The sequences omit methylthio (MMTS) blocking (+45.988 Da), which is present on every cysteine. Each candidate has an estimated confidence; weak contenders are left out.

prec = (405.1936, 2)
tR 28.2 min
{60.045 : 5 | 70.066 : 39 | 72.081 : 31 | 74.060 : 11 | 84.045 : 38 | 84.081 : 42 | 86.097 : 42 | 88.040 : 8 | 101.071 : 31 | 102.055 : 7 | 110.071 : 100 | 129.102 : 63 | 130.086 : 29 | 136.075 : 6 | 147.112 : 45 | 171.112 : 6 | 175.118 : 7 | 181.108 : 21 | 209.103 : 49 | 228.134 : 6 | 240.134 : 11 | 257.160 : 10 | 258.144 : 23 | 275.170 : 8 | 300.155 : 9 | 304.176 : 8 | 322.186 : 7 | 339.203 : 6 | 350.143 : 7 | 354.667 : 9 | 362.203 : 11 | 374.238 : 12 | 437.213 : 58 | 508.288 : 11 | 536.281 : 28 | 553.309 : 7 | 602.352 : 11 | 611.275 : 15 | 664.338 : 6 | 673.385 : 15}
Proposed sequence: TPSDYAR
Estimated probability: 0.90
Modified residues: none; Calculated monoisotopic mass: 808.3715 Da; Error: +1.4 ppm; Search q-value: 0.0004; Protein: Protein HYM1 (HYM1, P32464); Position in protein: 22-28; Taxon: Saccharomyces cerevisiae; Neutral mass: 808.373 Da; Order not shown by the fragments: S3-A6
Peak labels: {"y1 +R": 175.118, "y5": 611.275, "y6++ +P": 354.667, "a1": 74.060, "a2": 171.112, "a3": 258.144, "immonium S": 60.045, "immonium P": 70.066, "immonium D": 88.040, "immonium Y": 136.075}
Probably mixed in: HALDVQK (2+, m/z 405.73): y1 147.112, b2 209.103, y2 275.170, b3 322.186, y3 374.238, b4 437.213, b5 536.281, y5 602.352, b6 664.338, y6 673.385

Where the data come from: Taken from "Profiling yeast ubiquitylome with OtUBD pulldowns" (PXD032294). Organism(s): Saccharomyces cerevisiae. Sample conditions: material: whole cell lysate, affinity pulldown eluate; medium: YPD; time: mid-exponential phase. Proteins were digested with trypsin. Acquisition instrument: Q Exactive.